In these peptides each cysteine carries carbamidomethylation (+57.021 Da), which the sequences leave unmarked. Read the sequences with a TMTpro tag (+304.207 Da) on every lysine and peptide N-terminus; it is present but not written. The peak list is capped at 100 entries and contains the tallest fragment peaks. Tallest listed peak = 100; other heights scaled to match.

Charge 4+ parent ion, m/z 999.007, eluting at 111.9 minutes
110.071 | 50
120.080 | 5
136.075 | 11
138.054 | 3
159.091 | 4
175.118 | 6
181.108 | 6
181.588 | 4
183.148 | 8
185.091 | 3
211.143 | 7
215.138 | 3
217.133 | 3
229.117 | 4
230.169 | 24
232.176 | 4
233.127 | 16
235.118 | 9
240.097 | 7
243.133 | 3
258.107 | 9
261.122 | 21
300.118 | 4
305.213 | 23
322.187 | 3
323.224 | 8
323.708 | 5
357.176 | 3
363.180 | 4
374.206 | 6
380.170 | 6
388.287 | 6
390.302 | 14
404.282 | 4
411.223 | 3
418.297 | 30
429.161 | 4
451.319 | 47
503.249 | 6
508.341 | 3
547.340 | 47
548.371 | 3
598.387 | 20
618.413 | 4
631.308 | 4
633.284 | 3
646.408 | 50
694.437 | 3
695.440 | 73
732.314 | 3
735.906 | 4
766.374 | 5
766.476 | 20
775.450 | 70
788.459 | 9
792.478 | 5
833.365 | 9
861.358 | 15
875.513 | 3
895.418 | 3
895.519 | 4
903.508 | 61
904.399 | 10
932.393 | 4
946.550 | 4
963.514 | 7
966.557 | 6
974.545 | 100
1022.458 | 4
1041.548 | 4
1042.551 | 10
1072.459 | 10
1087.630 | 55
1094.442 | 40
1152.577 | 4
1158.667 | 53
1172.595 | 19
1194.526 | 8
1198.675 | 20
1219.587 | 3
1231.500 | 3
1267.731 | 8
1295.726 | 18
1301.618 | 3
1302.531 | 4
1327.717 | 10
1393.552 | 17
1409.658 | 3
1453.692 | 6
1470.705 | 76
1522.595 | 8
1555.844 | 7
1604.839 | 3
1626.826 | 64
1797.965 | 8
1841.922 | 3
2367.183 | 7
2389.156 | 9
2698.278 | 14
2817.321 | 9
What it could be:
1. IEVEQALAHPYLEQYYDPSDEPIAEAPFK with a sodium ion in place of a proton (+21.982 Da); the site is not settled	probable, 90%
From protein: Mitogen-activated protein kinase 1 (Mapk1, P63085)
Residues: 300-328
Species: Mus musculus
Observed mass: 3991.999 Da
Explained peaks:
H immonium	110.071
F immonium	120.080
Y immonium	136.075
internal PI-CO	183.148
internal PS	185.091
internal PI	211.143
internal LE-CO	215.138
internal EV	229.117
internal PY-CO	233.127
internal HP	235.118
internal EQ-H2O	240.097
internal LE	243.133
internal EQ	258.107
internal PY	261.122
internal DPS	300.118
cleaved tag	305.213
internal LAH	322.187
internal VEQ	357.176
internal PYL	374.206
a1	390.302
internal PIAE	411.223
b1	418.297
y1	451.319
internal PYLE	503.249
b2	547.340
y2	598.387
a3	618.413
internal PYLEQ	631.308
b3	646.408
y3	695.440
y4	766.476
b4	775.450
a5	875.513
y5	895.519
b5	903.508
a6	946.550
b14²⁺	963.514
y6	966.557
b6	974.545
b7	1087.630
b8	1158.667
y18²⁺	1219.587
a9	1267.731
b9	1295.726
y9	1327.717
y21-NH3²⁺	1409.658
y22²⁺	1453.692
b11	1555.844
y12	1626.826
b13	1797.965
b17	2367.183
y20	2698.278
b21	2817.321

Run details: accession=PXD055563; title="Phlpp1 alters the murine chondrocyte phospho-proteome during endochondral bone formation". Taxon: Mus musculus. Conditions of this sample: material: chondrocytes; extract: total protein (unenriched); fraction: 09. The sample was digested using trypsin. Source instrument: Orbitrap Fusion Lumos.